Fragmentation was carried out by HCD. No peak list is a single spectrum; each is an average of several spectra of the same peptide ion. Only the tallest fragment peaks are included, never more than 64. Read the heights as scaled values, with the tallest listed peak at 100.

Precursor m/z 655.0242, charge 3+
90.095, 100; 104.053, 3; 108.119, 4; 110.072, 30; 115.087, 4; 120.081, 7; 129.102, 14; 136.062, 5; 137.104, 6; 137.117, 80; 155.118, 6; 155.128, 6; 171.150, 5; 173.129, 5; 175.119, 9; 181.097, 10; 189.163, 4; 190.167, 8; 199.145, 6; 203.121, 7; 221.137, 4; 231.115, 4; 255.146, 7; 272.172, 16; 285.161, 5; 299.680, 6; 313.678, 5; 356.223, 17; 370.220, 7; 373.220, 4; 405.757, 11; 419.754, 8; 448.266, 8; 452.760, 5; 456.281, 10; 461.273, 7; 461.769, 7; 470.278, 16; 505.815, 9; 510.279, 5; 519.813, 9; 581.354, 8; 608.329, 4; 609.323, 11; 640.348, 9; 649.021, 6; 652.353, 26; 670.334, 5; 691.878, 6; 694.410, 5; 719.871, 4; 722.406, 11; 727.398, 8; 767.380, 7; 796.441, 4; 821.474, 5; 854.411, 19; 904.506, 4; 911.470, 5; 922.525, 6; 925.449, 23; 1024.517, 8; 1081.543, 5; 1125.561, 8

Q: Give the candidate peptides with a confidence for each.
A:
1) RQRGGAIVTVASDAAHTPR, confident, 99%

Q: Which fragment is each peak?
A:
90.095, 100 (unassigned); 104.053, 3 (unassigned); 108.119, 4 (unassigned); 110.072, 30 (imm(H)); 115.087, 4 (unassigned); 120.081, 7 (unassigned); 129.102, 14 (unassigned); 136.062, 5 (unassigned); 137.104, 6 (unassigned); 137.117, 80 (unassigned); 155.118, 6 (unassigned); 155.128, 6 (unassigned); 171.150, 5 (unassigned); 173.129, 5 (unassigned); 175.119, 9 (y1); 181.097, 10 (unassigned); 189.163, 4 (unassigned); 190.167, 8 (unassigned); 199.145, 6 (unassigned); 203.121, 7 (unassigned); 221.137, 4 (b3^2); 231.115, 4 (unassigned); 255.146, 7 (y2-17); 272.172, 16 (y2); 285.161, 5 (unassigned); 299.680, 6 (unassigned); 313.678, 5 (b6^2); 356.223, 17 (unassigned); 370.220, 7 (b7^2); 373.220, 4 (y3); 405.757, 11 (unassigned); 419.754, 8 (b8^2); 448.266, 8 (unassigned); 452.760, 5 (unassigned); 456.281, 10 (unassigned); 461.273, 7 (b9-18^2); 461.769, 7 (b9-17^2); 470.278, 16 (b9^2); 505.815, 9 (unassigned); 510.279, 5 (y4); 519.813, 9 (b10^2); 581.354, 8 (unassigned); 608.329, 4 (unassigned); 609.323, 11 (b6-17); 640.348, 9 (unassigned); 649.021, 6 (p-18^3); 652.353, 26 (y6); 670.334, 5 (unassigned); 691.878, 6 (b14^2); 694.410, 5 (unassigned); 719.871, 4 (unassigned); 722.406, 11 (b7-17); 727.398, 8 (b15^2); 767.380, 7 (y7); 796.441, 4 (unassigned); 821.474, 5 (b8-17); 854.411, 19 (y8); 904.506, 4 (unassigned); 911.470, 5 (unassigned); 922.525, 6 (b9-17); 925.449, 23 (y9); 1024.517, 8 (y10); 1081.543, 5 (unassigned); 1125.561, 8 (y11)

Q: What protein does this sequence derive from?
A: 2,3-dihydro-2,3-dihydroxybenzoate dehydrogenase (entA, P15047), residues 120 to 138.

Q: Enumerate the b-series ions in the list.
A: b3, b6, b7, b8, b9, b10, b14 and b15.

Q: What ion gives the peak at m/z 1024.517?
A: It is y10 at m/z 1024.517: the last 10 residues (VASDAAHTPR), charge 1+.

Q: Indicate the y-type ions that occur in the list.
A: y1, y2, y3, y4, y6, y7, y8, y9, y10 and y11.